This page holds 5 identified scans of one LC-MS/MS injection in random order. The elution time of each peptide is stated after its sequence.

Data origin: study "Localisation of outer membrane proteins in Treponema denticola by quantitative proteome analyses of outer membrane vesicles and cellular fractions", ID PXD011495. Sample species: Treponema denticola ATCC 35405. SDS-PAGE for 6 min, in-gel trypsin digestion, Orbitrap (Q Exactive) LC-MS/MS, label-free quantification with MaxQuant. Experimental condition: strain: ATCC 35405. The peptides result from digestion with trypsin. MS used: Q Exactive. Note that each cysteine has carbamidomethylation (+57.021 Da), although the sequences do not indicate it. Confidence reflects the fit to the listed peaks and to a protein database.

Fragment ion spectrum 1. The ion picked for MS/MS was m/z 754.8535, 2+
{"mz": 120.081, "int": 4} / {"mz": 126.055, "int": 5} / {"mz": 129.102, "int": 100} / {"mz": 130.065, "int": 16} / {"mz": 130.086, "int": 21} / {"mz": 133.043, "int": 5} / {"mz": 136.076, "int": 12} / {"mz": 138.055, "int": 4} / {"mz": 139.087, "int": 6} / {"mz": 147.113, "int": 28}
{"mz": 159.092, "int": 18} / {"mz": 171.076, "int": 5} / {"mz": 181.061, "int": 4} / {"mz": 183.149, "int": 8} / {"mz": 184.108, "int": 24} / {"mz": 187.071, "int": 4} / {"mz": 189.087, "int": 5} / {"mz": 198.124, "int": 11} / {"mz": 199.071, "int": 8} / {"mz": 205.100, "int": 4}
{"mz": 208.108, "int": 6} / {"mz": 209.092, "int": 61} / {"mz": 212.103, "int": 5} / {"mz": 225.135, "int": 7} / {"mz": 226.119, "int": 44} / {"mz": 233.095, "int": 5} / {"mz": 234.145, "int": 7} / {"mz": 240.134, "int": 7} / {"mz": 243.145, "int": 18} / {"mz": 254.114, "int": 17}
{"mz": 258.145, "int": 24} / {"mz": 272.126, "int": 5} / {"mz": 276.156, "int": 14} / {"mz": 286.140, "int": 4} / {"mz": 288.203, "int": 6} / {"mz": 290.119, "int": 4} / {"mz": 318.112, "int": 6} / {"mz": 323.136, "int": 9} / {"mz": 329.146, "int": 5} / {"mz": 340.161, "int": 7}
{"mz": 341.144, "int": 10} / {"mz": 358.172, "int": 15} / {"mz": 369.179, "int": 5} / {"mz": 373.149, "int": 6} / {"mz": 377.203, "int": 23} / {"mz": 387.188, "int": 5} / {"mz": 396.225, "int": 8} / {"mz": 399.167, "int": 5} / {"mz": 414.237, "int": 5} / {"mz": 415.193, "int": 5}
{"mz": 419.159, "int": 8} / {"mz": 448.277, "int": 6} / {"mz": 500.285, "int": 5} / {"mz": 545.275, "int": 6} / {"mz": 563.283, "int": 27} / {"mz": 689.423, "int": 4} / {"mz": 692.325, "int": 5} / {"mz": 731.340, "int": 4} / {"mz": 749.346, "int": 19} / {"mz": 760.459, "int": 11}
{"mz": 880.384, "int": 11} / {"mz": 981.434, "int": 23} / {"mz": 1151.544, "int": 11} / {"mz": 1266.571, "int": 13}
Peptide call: NKDGITMGEWTEK
Certainty: 99%
Competing matches: nothing close
Fragment matches:
  129.10 y1-H2O
  130.09 y1-NH3
  147.11 y1
  159.09 imm(W)
  187.07 GE internal
  205.10 TM-CO internal
  225.14 b2-H2O
  226.12 b2-NH3
  233.10 TM internal
  243.15 b2
  258.15 y2-H2O
  276.16 y2
  286.14 DGI internal
  290.12 TMG internal
  318.11 MGE internal
  340.16 b3-H2O
  341.14 b3-NH3
  358.17 b3
  373.15 GEW internal
  377.20 y3
  387.19 DGIT internal
  414.24 KDGI internal
  415.19 b4
  419.16 TMGE internal
  545.28 y4-H2O
  563.28 y4
  692.33 y5
  731.34 y6-H2O
  749.35 y6
  880.38 y7
  981.43 y8
  1151.54 y10
  1266.57 y11
tR = 45.9 min

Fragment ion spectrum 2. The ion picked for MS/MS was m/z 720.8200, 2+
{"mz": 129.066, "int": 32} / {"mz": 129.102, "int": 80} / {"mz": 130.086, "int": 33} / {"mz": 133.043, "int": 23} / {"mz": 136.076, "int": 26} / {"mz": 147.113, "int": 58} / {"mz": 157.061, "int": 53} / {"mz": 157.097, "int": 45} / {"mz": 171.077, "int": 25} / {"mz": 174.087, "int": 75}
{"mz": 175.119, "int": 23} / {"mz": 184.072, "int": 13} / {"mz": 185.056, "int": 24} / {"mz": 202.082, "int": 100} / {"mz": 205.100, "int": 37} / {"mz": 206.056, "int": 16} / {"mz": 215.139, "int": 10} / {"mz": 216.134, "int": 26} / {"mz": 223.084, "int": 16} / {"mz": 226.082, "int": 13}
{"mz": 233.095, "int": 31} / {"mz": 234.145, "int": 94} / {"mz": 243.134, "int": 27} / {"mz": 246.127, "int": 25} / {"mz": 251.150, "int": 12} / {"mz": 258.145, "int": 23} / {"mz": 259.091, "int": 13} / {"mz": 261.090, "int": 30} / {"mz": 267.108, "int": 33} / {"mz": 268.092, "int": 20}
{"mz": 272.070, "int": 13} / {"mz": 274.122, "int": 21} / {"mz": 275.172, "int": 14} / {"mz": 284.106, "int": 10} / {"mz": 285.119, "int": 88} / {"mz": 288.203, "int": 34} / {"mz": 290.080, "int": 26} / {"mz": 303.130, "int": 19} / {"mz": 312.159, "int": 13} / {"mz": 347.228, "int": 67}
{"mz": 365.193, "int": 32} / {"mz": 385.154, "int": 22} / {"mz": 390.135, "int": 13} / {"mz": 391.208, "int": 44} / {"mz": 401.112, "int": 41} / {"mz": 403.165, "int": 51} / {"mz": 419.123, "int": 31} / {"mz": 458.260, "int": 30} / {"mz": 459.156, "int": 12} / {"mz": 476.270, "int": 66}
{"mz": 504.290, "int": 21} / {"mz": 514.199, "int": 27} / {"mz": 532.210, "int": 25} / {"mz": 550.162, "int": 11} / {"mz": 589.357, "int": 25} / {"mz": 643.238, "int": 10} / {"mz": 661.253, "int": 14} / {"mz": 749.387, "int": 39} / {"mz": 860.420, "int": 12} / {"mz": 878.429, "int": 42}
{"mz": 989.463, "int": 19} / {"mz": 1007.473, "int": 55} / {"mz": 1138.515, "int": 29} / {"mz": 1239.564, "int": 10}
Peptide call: NSTMEECIELSK
Certainty: 99%
Competing matches: nothing close
Fragment matches:
  129.10 y1-H2O
  130.09 y1-NH3
  133.04 imm(C(cam))
  147.11 y1
  174.09 a2
  184.07 b2-H2O
  185.06 b2-NH3
  202.08 b2
  205.10 TM-CO internal
  215.14 IE-CO internal
  216.13 y2-H2O
  233.10 TM internal
  234.15 y2
  243.13 IE internal
  246.13 CI-CO internal
  259.09 EE internal
  261.09 ME internal
  272.07 EC-H2O internal
  274.12 CI internal
  285.12 b3-H2O
  290.08 EC internal
  303.13 b3
  347.23 y3
  385.15 ECI-H2O internal
  390.14 MEE internal
  401.11 EEC-H2O internal
  403.17 ECI internal
  419.12 EEC internal
  458.26 y4-H2O
  476.27 y4
  532.21 EECI internal
  550.16 MEEC internal
  589.36 y5
  749.39 y6
  860.42 y7-H2O
  878.43 y7
  989.46 y8-H2O
  1007.47 y8
  1138.52 y9
  1239.56 y10
tR = 48.0 min

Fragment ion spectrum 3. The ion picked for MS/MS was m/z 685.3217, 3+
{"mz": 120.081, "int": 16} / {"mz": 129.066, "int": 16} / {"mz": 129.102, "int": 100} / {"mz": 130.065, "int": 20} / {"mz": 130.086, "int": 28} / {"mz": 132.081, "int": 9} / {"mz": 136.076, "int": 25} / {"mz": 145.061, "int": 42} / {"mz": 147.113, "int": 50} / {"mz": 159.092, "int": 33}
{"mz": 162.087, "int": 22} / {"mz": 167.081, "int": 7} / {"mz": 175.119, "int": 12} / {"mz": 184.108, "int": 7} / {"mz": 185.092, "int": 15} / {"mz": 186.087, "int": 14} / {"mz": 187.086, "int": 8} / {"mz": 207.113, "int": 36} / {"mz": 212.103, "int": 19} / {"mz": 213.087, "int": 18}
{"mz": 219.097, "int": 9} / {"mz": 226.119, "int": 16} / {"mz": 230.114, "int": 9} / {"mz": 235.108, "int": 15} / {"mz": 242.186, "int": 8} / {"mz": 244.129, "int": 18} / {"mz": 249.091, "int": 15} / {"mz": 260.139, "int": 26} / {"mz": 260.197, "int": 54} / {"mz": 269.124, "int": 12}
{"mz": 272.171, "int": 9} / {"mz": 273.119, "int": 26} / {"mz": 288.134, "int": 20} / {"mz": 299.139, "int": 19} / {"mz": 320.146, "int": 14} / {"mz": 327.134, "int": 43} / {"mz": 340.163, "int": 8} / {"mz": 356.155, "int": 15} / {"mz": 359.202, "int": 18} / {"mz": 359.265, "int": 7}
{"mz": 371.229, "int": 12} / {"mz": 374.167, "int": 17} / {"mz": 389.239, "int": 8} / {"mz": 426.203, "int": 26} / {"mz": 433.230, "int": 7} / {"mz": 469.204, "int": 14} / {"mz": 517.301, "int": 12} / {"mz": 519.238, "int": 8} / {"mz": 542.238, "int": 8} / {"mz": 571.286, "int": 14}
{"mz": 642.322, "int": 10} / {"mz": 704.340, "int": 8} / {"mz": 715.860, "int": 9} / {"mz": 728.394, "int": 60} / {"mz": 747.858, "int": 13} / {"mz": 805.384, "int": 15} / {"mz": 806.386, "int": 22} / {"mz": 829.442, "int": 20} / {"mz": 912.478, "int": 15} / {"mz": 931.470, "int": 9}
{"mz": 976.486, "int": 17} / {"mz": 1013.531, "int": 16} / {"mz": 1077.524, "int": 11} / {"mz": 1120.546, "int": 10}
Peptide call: SGQTWSSDKTM[Oxidation]TPNGAELK
Certainty: 99%
Competing matches: nothing close
Fragment matches:
  129.10 y1-H2O
  130.09 y1-NH3
  145.06 b2
  147.11 y1
  159.09 imm(W)
  242.19 y2-H2O
  260.20 y2
  269.12 PNG internal
  273.12 b3
  340.16 PNGA internal
  356.16 b4-H2O
  371.23 y3-H2O
  374.17 b4
  389.24 y3
  469.20 PNGAE internal
  517.30 y5
  542.24 b5-H2O
  704.34 y13 2+
  715.86 y14-CH4SO 2+
  728.39 y7
  747.86 y14 2+
  829.44 y8
  912.48 y9-CH4SO
  976.49 y9
  1013.53 y10-CH4SO
  1077.52 y10
tR = 36.6 min

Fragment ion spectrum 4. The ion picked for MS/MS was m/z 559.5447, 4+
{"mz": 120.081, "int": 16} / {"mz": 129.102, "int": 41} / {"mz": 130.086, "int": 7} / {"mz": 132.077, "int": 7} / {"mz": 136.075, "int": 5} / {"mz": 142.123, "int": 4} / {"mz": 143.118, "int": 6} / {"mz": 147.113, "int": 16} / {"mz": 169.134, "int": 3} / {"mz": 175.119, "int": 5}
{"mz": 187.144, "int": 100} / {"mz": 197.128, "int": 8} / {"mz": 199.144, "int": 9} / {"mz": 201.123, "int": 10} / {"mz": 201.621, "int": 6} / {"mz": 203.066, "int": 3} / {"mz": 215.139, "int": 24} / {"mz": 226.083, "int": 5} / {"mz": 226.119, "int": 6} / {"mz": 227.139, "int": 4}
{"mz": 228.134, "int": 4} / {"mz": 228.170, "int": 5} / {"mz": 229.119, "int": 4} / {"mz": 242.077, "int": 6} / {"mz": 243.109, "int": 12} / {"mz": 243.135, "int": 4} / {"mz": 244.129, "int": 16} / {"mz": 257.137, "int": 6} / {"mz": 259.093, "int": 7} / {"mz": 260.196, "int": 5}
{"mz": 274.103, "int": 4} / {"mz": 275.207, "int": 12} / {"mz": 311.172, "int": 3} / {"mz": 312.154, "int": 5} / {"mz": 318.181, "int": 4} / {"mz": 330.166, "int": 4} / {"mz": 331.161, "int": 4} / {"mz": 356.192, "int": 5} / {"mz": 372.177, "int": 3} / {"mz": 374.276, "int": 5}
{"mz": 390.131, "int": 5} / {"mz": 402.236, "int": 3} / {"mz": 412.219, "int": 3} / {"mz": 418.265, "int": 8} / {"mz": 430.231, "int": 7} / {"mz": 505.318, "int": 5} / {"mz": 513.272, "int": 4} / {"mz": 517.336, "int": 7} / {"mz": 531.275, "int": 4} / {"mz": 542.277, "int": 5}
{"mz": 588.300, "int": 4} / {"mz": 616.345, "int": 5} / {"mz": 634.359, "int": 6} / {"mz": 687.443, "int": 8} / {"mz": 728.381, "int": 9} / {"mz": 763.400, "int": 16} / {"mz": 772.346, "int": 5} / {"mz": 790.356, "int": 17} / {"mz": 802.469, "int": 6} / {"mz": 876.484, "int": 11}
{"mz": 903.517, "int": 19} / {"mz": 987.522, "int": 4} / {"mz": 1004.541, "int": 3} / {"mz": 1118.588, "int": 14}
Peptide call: KDSVTGSDLTINQIEEMVKK
Certainty: 99%
Competing matches: nothing close
Fragment matches:
  129.10 y1-H2O
  130.09 y1-NH3
  147.11 y1
  226.12 b2-H2O
  244.13 b2
  257.14 b5-H2O 2+
  275.21 y2
  312.15 DLT-H2O internal
  330.17 DLT internal
  331.16 b3
  356.19 INQ internal
  372.18 IEE internal
  374.28 y3
  390.13 EEM internal
  402.24 a4
  412.22 b4-H2O
  430.23 b4
  505.32 y4
  513.27 b5-H2O
  531.28 b5
  588.30 b6
  616.35 y10 2+
  634.36 y5
  763.40 y6
  772.35 b8-H2O
  790.36 b8
  876.48 y7
  987.52 y8-NH3
  1004.54 y8
  1118.59 y9
tR = 69.4 min

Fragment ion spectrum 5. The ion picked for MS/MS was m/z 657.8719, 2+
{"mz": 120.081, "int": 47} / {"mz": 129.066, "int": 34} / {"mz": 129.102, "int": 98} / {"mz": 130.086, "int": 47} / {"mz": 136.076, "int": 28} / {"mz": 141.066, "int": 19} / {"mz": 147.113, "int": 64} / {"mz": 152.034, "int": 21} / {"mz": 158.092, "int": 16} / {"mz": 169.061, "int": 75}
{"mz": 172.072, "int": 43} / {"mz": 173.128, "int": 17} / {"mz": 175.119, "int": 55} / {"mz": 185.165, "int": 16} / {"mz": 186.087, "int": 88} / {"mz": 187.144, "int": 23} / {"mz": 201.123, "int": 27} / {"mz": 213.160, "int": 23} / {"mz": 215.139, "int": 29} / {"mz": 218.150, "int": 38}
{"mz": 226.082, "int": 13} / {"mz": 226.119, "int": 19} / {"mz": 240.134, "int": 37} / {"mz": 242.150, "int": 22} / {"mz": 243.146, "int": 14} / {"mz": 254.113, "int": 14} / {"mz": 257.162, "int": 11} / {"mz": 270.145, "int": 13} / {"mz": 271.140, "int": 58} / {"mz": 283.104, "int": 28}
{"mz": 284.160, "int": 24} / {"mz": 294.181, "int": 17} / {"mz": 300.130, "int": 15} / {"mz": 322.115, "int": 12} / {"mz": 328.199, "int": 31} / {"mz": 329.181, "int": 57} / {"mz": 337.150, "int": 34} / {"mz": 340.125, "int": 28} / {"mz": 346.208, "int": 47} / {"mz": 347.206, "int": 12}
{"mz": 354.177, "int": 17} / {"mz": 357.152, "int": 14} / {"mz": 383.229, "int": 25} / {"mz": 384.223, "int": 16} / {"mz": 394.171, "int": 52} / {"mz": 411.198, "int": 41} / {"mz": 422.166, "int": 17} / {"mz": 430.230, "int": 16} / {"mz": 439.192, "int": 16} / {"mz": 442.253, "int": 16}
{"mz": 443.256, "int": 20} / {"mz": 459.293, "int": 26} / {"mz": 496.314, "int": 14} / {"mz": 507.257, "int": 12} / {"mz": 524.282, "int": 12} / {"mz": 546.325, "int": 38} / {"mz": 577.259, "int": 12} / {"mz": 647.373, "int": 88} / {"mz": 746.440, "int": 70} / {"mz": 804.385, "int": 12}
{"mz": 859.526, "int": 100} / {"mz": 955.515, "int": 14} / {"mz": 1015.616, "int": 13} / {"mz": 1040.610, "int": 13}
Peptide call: GQNGVLVTSLQAK
Certainty: 99%
Competing matches: nothing close
Fragment matches:
  129.10 y1-H2O
  130.09 y1-NH3
  147.11 y1
  158.09 a2
  169.06 b2-NH3
  172.07 NG internal
  185.17 VL-CO internal
  186.09 b2
  201.12 y2-NH3
  213.16 VL internal
  218.15 y2
  242.15 LQ internal
  271.14 NGV internal
  283.10 b3-NH3
  300.13 b3
  328.20 y3-H2O
  329.18 y3-NH3
  340.13 b4-NH3
  346.21 y3
  357.15 b4
  384.22 NGVL internal
  430.23 TSLQ internal
  439.19 b5-NH3
  459.29 y4
  546.33 y5
  647.37 y6
  746.44 y7
  859.53 y8
  1015.62 y10
tR = 50.1 min